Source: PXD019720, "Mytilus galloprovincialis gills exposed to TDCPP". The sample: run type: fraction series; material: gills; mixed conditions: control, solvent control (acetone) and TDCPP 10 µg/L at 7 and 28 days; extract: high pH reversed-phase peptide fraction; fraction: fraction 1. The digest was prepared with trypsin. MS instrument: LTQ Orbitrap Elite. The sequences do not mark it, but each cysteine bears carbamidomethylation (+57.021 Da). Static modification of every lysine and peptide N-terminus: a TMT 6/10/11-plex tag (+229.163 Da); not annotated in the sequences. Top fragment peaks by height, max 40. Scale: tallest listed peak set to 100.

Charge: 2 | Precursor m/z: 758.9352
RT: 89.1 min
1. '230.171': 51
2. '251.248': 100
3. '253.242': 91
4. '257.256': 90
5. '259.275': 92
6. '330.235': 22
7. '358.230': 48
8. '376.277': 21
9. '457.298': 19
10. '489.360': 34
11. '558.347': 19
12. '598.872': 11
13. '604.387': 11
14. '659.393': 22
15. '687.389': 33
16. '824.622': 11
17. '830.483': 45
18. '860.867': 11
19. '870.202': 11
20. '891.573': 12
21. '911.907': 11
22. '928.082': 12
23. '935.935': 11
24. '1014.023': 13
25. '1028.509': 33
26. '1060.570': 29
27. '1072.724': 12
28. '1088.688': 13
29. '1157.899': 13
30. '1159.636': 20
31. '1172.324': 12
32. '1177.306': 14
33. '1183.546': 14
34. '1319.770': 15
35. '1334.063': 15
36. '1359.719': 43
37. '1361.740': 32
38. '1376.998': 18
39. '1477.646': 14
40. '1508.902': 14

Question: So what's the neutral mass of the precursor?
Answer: 1515.856 Da, obtained as 2 × (m/z − 1.00728).

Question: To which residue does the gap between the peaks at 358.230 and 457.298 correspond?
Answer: Gap of 99.068 observed, consistent with residue mass 99.068 for valine (V).

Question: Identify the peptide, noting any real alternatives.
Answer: QVTEPEDIK
Probability: 0.99

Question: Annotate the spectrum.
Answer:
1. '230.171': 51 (tag ion)
2. '251.248': 100 (n/a)
3. '253.242': 91 (n/a)
4. '257.256': 90 (n/a)
5. '259.275': 92 (n/a)
6. '330.235': 22 (a1+)
7. '358.230': 48 (b1+)
8. '376.277': 21 (y1+)
9. '457.298': 19 (b2+)
10. '489.360': 34 (y2+)
11. '558.347': 19 (b3+)
12. '598.872': 11 (n/a)
13. '604.387': 11 (y3+)
14. '659.393': 22 (a4+)
15. '687.389': 33 (b4+)
16. '824.622': 11 (n/a)
17. '830.483': 45 (y5+)
18. '860.867': 11 (n/a)
19. '870.202': 11 (n/a)
20. '891.573': 12 (n/a)
21. '911.907': 11 (n/a)
22. '928.082': 12 (n/a)
23. '935.935': 11 (n/a)
24. '1014.023': 13 (n/a)
25. '1028.509': 33 (b7+)
26. '1060.570': 29 (y7+)
27. '1072.724': 12 (n/a)
28. '1088.688': 13 (n/a)
29. '1157.899': 13 (n/a)
30. '1159.636': 20 (y8+)
31. '1172.324': 12 (n/a)
32. '1177.306': 14 (n/a)
33. '1183.546': 14 (n/a)
34. '1319.770': 15 (n/a)
35. '1334.063': 15 (n/a)
36. '1359.719': 43 (n/a)
37. '1361.740': 32 (n/a)
38. '1376.998': 18 (n/a)
39. '1477.646': 14 (n/a)
40. '1508.902': 14 (n/a)

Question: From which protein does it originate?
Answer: Solute carrier family 39 (Zinc transporter), member 7 (MGAL_10B081194, A0A8B6DI22), residues 274 to 282.

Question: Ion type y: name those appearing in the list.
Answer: y1, y2, y3, y5, y7 and y8.